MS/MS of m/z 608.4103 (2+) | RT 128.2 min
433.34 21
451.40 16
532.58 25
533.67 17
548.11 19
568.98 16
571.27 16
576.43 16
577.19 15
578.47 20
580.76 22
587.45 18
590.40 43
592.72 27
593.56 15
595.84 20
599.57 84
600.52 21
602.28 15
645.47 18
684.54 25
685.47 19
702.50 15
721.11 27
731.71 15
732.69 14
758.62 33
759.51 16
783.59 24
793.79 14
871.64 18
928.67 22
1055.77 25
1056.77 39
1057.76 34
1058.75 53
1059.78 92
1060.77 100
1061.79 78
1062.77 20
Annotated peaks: precursor-H2O²⁺ 599.57 | b4 758.62 | y6 684.54 | y7 783.59 | b6 928.67 | b1 433.34 | b3 645.47 | b5 871.64 | b4 M+1 759.51
Assignment: [TMTpro]-QVLILGLR
Confidence in the match: 0.99
Mods: a TMTpro tag on the N-terminus | Bond coverage: 6 of 7 | Protein match: HAUS augmin-like complex subunit 5 (HAUS5, O94927) | Precursor neutral mass: 1214.806 Da | Stretches of unproven order: L7-R8

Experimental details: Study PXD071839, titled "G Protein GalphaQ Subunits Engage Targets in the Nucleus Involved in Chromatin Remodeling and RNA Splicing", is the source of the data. Organism of origin: Homo sapiens. Recorded for this sample: strain: HEK293A; material: cells; extract: streptavidin pulldown of biotinylated proteins; multiplexed conditions: Galphaq(Q209L)-TurboID, Galphaq(wild type)-TurboID, TurboID-CaaX control. Protease for the digest: trypsin. Mass spectrometer: Orbitrap Fusion. Fragmentation method: CID. Fragments were measured at unit resolution, so match them within 0.5 m/z.